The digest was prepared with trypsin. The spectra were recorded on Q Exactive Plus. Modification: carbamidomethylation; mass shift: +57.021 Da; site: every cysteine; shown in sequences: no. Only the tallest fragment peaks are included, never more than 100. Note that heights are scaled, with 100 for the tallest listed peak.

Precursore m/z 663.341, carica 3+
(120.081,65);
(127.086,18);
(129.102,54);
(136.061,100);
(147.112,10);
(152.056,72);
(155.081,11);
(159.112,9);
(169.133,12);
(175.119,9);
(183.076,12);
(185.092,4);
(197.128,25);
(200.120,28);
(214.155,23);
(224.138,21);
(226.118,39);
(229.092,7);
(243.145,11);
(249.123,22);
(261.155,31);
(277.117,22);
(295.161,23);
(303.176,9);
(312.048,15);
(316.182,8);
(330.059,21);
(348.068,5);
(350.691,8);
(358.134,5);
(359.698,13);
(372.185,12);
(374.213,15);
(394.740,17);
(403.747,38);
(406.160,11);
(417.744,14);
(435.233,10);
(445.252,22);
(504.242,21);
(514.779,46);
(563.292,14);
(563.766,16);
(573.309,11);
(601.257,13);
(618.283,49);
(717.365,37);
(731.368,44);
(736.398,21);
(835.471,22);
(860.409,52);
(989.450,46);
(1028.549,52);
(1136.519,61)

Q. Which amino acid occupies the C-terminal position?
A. That is lysine (K).

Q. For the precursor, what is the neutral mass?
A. M = (m/z − 1.00728) × 3 = 1987.001 Da.

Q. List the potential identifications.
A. QLAKPQSVFEELNNENK [0.99]

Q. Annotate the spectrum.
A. 120.081 Imm-F | 129.102 y1-18 | 147.112 y1 | 214.155 a2 | 224.138 b2-18 | 243.145 y2-18 | 261.155 y2 | 358.134 internal NNE | 372.185 y3-18 | 406.160 internal FEE | 417.744 b8-18^2 | 504.242 y4 | 601.257 y5-17 | 618.283 y5 | 731.368 y6 | 736.398 b7-17 | 835.471 b8-17 | 860.409 y7 | 989.450 y8 | 1136.519 y9